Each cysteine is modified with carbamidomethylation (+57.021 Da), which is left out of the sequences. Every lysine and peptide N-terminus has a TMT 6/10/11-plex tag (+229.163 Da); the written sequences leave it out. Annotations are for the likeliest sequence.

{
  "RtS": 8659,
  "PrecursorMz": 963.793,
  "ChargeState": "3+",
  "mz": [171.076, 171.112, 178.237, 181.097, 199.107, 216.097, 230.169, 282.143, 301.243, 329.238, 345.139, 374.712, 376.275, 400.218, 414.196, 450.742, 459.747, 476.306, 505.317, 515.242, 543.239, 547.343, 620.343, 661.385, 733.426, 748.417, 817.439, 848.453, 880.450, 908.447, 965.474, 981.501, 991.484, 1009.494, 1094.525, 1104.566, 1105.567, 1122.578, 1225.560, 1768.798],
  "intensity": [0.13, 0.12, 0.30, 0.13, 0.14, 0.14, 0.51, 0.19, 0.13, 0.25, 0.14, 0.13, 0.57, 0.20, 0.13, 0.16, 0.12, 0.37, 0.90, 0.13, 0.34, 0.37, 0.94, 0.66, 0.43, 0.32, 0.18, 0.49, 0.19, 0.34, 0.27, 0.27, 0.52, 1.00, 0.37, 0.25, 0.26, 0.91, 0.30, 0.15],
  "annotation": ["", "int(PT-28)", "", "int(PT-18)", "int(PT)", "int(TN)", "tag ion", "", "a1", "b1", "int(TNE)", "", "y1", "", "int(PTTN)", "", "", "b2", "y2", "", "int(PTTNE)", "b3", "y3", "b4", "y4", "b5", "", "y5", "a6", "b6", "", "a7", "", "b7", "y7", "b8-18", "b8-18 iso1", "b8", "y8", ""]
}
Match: VFANSCTLPTTNEMMDDIDEK
Assignment confidence: near certain, 99%
Modifications: only the fixed ones
Monoisotopic mass: 2888.3648 Da
Intensity explained: 82%
Protein match: Flavin-containing monooxygenase (LOC101086441, A0ABI7WA93)
Protein positions: 392-412
Protein's organism: Felis catus
Observed mass: 2888.357 Da

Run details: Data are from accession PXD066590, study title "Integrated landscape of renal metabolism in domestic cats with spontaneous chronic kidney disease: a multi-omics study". Taxonomy: Felis catus. Experimental condition: material: kidney cortex. Proteolytic enzyme: trypsin. The instrument used was Orbitrap Fusion Lumos.